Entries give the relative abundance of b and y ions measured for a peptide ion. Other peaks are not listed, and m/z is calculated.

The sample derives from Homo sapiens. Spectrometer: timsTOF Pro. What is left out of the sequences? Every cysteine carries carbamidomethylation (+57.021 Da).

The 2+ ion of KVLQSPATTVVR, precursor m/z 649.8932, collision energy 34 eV
228.171 (340) (b2)
274.187 (68) (y2)
341.255 (95) (b3)
373.256 (442) (y3)
469.313 (231) (b4)
474.303 (184) (y4)
556.345 (476) (b5)
575.351 (449) (y5)
646.388 (666) (y6)
653.398 (374) (b6)
724.435 (75) (b7)
743.441 (999) (y7)
830.473 (619) (y8)
926.531 (394) (b9)
958.532 (462) (y9)
1071.616 (469) (y10)
1170.684 (177) (y11)

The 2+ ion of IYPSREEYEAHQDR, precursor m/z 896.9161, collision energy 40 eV
290.146 (389) (y2)
555.263 (962) (y4)
626.300 (444) (y5)
755.343 (999) (y6)
875.426 (389) (b7)
1047.449 (462) (y8)

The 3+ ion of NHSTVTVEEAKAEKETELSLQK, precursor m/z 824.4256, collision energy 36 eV
252.109 (946) (b2)
339.141 (386) (b3)
475.287 (173) (y4)
534.751 (999) (b10++)
538.303 (266) (y9++)
539.257 (746) (b5)
588.372 (333) (y5)
634.318 (972) (b12++)
638.343 (719) (y11++)
640.305 (853) (b6)
698.839 (133) (b13++)
702.391 (333) (y12++)
717.414 (946) (y6)
737.909 (826) (y13++)
739.373 (146) (b7)
762.886 (146) (b14++)
802.430 (719) (y14++)
818.462 (586) (y7)
866.952 (400) (y15++)
868.416 (773) (b8)
877.931 (853) (b16++)
947.504 (733) (y8)
967.010 (146) (y17++)
997.458 (786) (b9)
998.995 (773) (b18++)
1042.511 (333) (b19++)
1067.068 (333) (y19++)
1068.496 (146) (b10)
1075.599 (133) (y9)
1099.053 (133) (b20++)
1110.584 (853) (y20++)
1163.082 (160) (b21++)

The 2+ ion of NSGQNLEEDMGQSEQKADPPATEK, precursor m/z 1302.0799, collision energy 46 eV
377.203 (510) (y3)
387.162 (521) (b4)
448.240 (542) (y4)
642.346 (999) (y6)
757.373 (234) (y7)
828.410 (117) (y8)
987.401 (234) (b9)
1118.442 (542) (b10)
1303.522 (436) (b12)

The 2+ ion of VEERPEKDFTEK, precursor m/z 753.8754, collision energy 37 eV
229.118 (596) (b2)
377.203 (911) (y3)
514.262 (824) (b4)
524.271 (421) (y4)
639.298 (403) (y5)
740.357 (438) (b6)
767.393 (999) (y6)
983.479 (350) (b8)
1130.548 (946) (b9)
1231.595 (193) (b10)
1360.638 (403) (b11)

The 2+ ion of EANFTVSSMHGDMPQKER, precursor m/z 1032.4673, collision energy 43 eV
315.130 (936) (b3)
563.246 (539) (b5)
657.368 (380) (y5)
749.346 (999) (b7)
788.408 (174) (y6)
1097.516 (365) (y9)
1276.526 (682) (b12)

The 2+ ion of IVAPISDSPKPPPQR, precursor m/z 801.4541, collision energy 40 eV
284.197 (316) (b3)
381.250 (293) (b4)
400.230 (485) (y3)
494.334 (158) (b5)
497.283 (231) (y4)
594.336 (999) (y5)
696.393 (209) (b7)
722.431 (56) (y6)
783.425 (62) (b8)
819.484 (147) (y7)
880.477 (147) (b9)
906.516 (220) (y8)
1008.572 (141) (b10)
1021.543 (260) (y9)
1108.575 (130) (y10)
1318.711 (130) (y12)
1389.749 (231) (y13)

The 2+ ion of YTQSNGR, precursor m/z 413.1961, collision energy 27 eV
346.183 (796) (y3)
433.215 (999) (y4)
480.209 (322) (b4)
561.274 (754) (y5)
651.273 (483) (b6)
662.322 (500) (y6)

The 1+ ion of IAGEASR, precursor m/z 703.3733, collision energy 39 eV
242.150 (320) (b3)
262.151 (366) (y2)
333.188 (999) (y3)
462.231 (490) (y4)
529.262 (555) (b6)
590.289 (157) (y6)

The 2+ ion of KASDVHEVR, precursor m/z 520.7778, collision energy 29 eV
274.187 (412) (y2)
287.171 (305) (b3)
402.198 (404) (b4)
403.230 (397) (y3)
501.267 (76) (b5)
540.289 (999) (y4)
638.326 (297) (b6)
639.357 (336) (y5)
754.384 (374) (y6)
767.368 (191) (b7)
841.416 (640) (y7)
866.437 (351) (b8)
912.453 (526) (y8)

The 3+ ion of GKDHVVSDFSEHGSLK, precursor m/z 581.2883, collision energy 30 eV
260.197 (376) (y2)
269.143 (647) (b5++)
271.158 (999) (y5++)
301.151 (431) (b3)
318.677 (456) (b6++)
335.680 (312) (y6++)
347.229 (344) (y3)
362.193 (503) (b7++)
379.196 (679) (y7++)
404.250 (751) (y4)
419.706 (751) (b8++)
438.210 (448) (b4)
452.730 (663) (y8++)
493.241 (280) (b9++)
510.243 (168) (y9++)
536.757 (272) (b10++)
537.278 (999) (b5)
541.309 (599) (y5)
553.759 (184) (y10++)
601.278 (623) (b11++)
603.293 (184) (y11++)
636.346 (607) (b6)
652.828 (312) (y12++)
669.807 (551) (b12++)
670.352 (456) (y6)
698.318 (464) (b13++)
721.357 (320) (y13++)
723.378 (208) (b7)
741.834 (416) (b14++)
757.384 (887) (y7)
778.871 (392) (y14++)
798.376 (184) (b15++)
838.405 (448) (b8)
904.452 (400) (y8)
985.474 (671) (b9)
1019.479 (296) (y9)
1106.511 (312) (y10)
1201.548 (264) (b11)
1205.580 (256) (y11)
1304.648 (456) (y12)

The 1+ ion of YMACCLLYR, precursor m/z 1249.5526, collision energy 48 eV
338.182 (999) (y2)
526.179 (500) (b4)
686.209 (853) (b5)
799.294 (749) (b6)
884.412 (479) (y6)
912.378 (416) (b7)

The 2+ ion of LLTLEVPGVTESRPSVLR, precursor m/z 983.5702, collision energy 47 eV
328.223 (999) (b3)
570.350 (200) (b5)
571.356 (472) (y5)
669.418 (454) (b6)
727.457 (218) (y6)
814.489 (726) (y7)
1297.722 (563) (y12)
1396.791 (182) (y13)